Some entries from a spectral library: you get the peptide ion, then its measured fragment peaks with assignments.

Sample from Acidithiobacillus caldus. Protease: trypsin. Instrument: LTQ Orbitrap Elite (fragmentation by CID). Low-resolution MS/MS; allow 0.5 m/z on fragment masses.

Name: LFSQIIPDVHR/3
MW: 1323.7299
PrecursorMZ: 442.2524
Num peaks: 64
206.07 4 y3^2
211.16 1
216.00 1
227.29 1
233.10 13 a2
261.09 10 b2
262.04 1
295.26 1
303.40 1
312.13 38 y2
312.75 3
320.42 2
328.95 7
334.29 2
337.62 2
343.00 3
344.04 4
348.25 1
349.61 10 y9-H2O^3
351.70 11 b6^2
368.75 6 y6^2
397.12 1
398.55 4
404.58 2
405.75 1
411.33 2
414.33 3
424.25 5
425.26 6 y7^2
428.60 1
430.24 3
431.06 4
433.07 1
433.72 1
435.57 1
456.30 1
473.91 2
476.32 2
480.56 3
489.54 3
493.66 2
517.37 3
523.76 6 y9-H2O^2
526.28 2
531.32 2
532.94 100 y9^2
537.06 6
538.22 1
561.35 1
569.62 1
571.34 6 b5-H2O
572.32 2
589.31 22 b5
590.34 5 b5 iso1
594.15 3
597.61 2
606.63 14 y10^2
623.31 45 y5
624.34 9 y5 iso1
684.43 4 b6-H2O
685.45 1 b6-H2O iso1
702.51 4 b6
736.33 1
914.54 2
Assignment confidence: 0.99

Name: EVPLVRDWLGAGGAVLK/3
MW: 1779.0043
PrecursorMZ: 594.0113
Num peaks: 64
201.19 3 a2
229.11 3 b2
336.83 3 y8^2
384.26 3
393.23 3 y9^2
427.00 3
440.73 3
475.26 4
480.42 3
487.44 4 y5
488.69 3
489.47 10 b8-H2O^2
498.49 2
518.13 100 y15^3
520.37 3
532.57 4
538.02 3
541.05 3
543.46 3
544.39 12 y6
545.94 16 b9-H2O^2
554.80 14 b9^2
555.43 4
558.38 3
559.36 2
565.37 3
566.32 3
572.13 4
574.30 7
575.15 6
576.23 7
577.32 4
580.05 4
582.27 10
584.12 3
585.08 23
587.75 3
610.18 4
611.36 2
615.44 4 y7
619.12 5
621.95 9 y12^2
625.14 3
638.42 3
644.06 3
647.36 4 b12^2
672.41 28 y8
673.41 7 y8 iso1
706.18 3
719.05 3
724.34 6
725.23 6
728.27 2
752.53 3
768.21 5
776.72 61 y15^2
784.17 12
785.49 3 y9
798.61 12
838.80 4
886.47 2
909.51 3
977.58 8 b8-H2O
978.56 4 b8-H2O iso1
Assignment confidence: 0.99

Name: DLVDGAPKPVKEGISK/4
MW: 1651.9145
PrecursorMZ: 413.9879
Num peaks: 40
175.23 1
201.13 9 a2
229.11 6 b2
230.03 1
242.59 1
282.25 2
310.42 1
328.26 1
334.63 2
343.34 2
354.74 1
365.97 2
371.62 14
378.71 1
385.04 2
391.96 1
395.06 1
396.29 2
397.26 2
399.06 5
402.86 2
404.53 4
405.37 6
407.00 5
408.29 6
442.80 22 y13^3
469.79 5
471.92 1
472.94 1
473.84 2
475.77 100 y14^3
476.64 3
484.37 1
500.51 1
507.26 2
513.51 2
528.34 2
555.53 1
591.71 1
605.97 2
Assignment confidence: 0.95

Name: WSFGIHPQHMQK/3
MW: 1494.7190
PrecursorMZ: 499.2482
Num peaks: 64
159.06 5
257.09 9
272.16 4
274.10 4 b2
376.09 4
384.93 28 y6^2
398.66 7
406.29 5 y3
413.54 6
417.01 5
426.36 4
427.31 3
434.65 5
435.94 6
437.48 6
438.63 3
442.61 16
445.37 26
453.26 10 y7^2
454.90 9
456.32 4
461.28 3
472.50 3
475.24 5
477.52 21 b8^2
478.62 6
480.28 13
481.31 15
482.29 8
484.43 45
486.67 4
487.78 70
489.27 19
489.95 25
490.80 16
492.65 4
509.77 4 y8^2
538.45 26 y9^2
540.63 4
585.92 13
588.32 4
590.63 5
598.77 5
602.62 4
603.40 3
612.07 100 y10^2
639.68 4
646.84 4
655.59 82 y11^2
656.78 4
660.42 4
661.36 5
662.11 4
667.25 12
671.68 6
674.67 20
675.64 25 b11^2
683.58 43
697.47 5
705.33 5
711.40 6
721.53 4
850.47 5
852.54 5
Assignment confidence: 0.99